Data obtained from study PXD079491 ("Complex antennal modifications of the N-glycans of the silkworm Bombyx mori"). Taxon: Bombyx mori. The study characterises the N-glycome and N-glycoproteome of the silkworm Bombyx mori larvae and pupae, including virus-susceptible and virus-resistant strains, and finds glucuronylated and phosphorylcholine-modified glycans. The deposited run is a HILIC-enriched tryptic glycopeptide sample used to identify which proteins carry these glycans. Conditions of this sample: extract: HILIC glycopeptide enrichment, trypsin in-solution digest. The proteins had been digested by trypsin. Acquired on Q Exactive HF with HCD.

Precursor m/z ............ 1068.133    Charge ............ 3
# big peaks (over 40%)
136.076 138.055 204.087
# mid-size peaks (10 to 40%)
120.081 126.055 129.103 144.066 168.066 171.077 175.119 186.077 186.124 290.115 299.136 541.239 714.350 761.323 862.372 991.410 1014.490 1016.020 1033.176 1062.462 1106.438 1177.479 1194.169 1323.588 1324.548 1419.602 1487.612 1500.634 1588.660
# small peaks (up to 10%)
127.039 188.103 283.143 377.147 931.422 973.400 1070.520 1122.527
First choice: GSYSYTNTDGKPETITYFADETGYHAQGE
Estimated confidence: 90%
Modified residues: none
Calculated monoisotopic mass: 3201.3687 Da
Bond coverage: 9 of 28
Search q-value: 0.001
Peptide ends: one end was not made by the enzyme
Order taken from the database: G1-I15, G23-Y24, H25-E29
Marked peaks:
541.239  y(5)
761.323  y(7)
862.372  y(8)
991.410  y(9)
1106.438  y(10)
1177.479  y(11)
1324.548  y(12)
1487.612  y(13)
1588.660  y(14)
973.400  y(9)-H2O
290.115  b(3)-H2O
377.147  b(4)-H2O
1062.462  p-NH3^3
186.124  int(GK)
120.081  immonium F
136.076  immonium Y